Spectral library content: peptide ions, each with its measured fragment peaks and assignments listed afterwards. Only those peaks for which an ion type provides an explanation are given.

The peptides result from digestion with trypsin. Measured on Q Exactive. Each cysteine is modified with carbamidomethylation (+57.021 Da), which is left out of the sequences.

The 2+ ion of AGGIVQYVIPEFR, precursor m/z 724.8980
mz:1150.6239 rel:65 assignment:y9
mz:1051.5530 rel:98 assignment:y8
mz:1034.5276 rel:27 assignment:y8-NH3
mz:1033.5464 rel:3 assignment:y8-H2O
mz:923.4979 rel:100 assignment:y7
mz:788.4316 rel:2 assignment:b8
mz:760.4327 rel:58 assignment:y6
mz:689.3591 rel:3 assignment:b7
mz:661.3646 rel:41 assignment:y5
mz:644.3393 rel:6 assignment:y5-NH3
mz:548.2808 rel:86 assignment:y4
mz:531.2573 rel:32 assignment:y4-NH3
mz:526.2981 rel:2 assignment:b6
mz:517.2769 rel:3 assignment:y8-H2O^2
mz:498.3008 rel:1 assignment:a6
mz:490.2625 rel:3 assignment:int. VQYV
mz:451.2257 rel:2 assignment:y3
mz:398.2391 rel:10 assignment:b5
mz:391.1970 rel:26 assignment:int. VQY
mz:374.1702 rel:11 assignment:int. PEF
mz:370.2442 rel:12 assignment:a5
mz:340.1852 rel:1 assignment:int. IPE
mz:327.2018 rel:5 assignment:int. GGIV
mz:322.1864 rel:53 assignment:y2
mz:305.1592 rel:10 assignment:y2-NH3
mz:299.1702 rel:38 assignment:b4
mz:292.1279 rel:6 assignment:int. QY
mz:271.1762 rel:81 assignment:a4
mz:270.1789 rel:1 assignment:int. GIV
mz:263.1380 rel:4 assignment:int. YV
mz:235.1435 rel:2 assignment:int. YV-CO
mz:228.1338 rel:25 assignment:int. VQ
mz:227.1015 rel:10 assignment:int. PE
mz:213.1584 rel:2 assignment:int. IV
mz:211.1428 rel:1 assignment:int. IP
mz:200.1388 rel:9 assignment:int. VQ-CO
mz:199.1074 rel:5 assignment:int. PE-CO
mz:186.0869 rel:22 assignment:b3
mz:185.1640 rel:5 assignment:int. IV-CO
mz:175.1183 rel:25 assignment:y1
mz:171.1118 rel:6 assignment:int. GI
mz:158.0918 rel:6 assignment:a3
mz:143.1174 rel:35 assignment:int. GI-CO
mz:136.0756 rel:9 assignment:Y immonium
mz:129.0655 rel:8 assignment:b2
mz:120.0806 rel:9 assignment:F immonium
mz:112.0870 rel:2 assignment:R-NH3 immonium
mz:101.0711 rel:8 assignment:a2
Chance of being right: 0.99